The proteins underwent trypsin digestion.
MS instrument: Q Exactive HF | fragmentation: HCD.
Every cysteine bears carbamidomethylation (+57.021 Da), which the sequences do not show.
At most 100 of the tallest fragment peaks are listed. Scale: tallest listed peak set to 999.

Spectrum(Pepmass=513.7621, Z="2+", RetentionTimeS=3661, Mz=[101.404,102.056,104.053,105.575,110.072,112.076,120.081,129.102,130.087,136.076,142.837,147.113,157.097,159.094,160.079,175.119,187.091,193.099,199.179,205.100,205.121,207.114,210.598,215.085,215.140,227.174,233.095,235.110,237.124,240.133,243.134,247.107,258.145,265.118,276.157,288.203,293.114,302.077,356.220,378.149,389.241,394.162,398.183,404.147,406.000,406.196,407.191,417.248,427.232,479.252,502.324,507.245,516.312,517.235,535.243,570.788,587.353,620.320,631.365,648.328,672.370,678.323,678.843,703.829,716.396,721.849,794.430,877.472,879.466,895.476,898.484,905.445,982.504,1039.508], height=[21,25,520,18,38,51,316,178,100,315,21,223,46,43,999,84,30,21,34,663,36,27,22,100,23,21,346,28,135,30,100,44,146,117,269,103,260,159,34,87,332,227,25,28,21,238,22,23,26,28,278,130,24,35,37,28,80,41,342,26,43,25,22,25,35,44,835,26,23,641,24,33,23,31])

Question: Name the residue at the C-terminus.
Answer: Lysine, K.

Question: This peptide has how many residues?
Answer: Peptide length = 8 residues.

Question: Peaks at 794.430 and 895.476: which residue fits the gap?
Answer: That is a gap of 101.046, so it matches threonine (T) (residue mass 101.048).

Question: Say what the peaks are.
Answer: 147.11 [y1], 276.16 [y2], 389.24 [y3], 502.32 [y4], 631.37 [y5], 794.43 [y6], 895.48 [y7], 233.10 [b2], 129.10 [y1-H2O], 130.09 [y1-NH3], 258.15 [y2-H2O], 877.47 [y7-H2O], 215.09 [b2-H2O], 378.15 [b3-H2O], 205.10 [a2], 199.18 [internal II-CO], 215.14 [internal EI-CO], 227.17 [internal II], 237.12 [internal TY-CO], 243.13 [internal EI], 247.11 [internal TY-H2O], 265.12 [internal TY], 293.11 [internal YE], 356.22 [internal EII], 394.16 [internal TYE], 406.20 [internal YEI], 507.25 [internal TYEI], 102.06 [imm(E)], 104.05 [imm(M)], 136.08 [imm(Y)]

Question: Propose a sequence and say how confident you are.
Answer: MTYEIIEK, probability 99%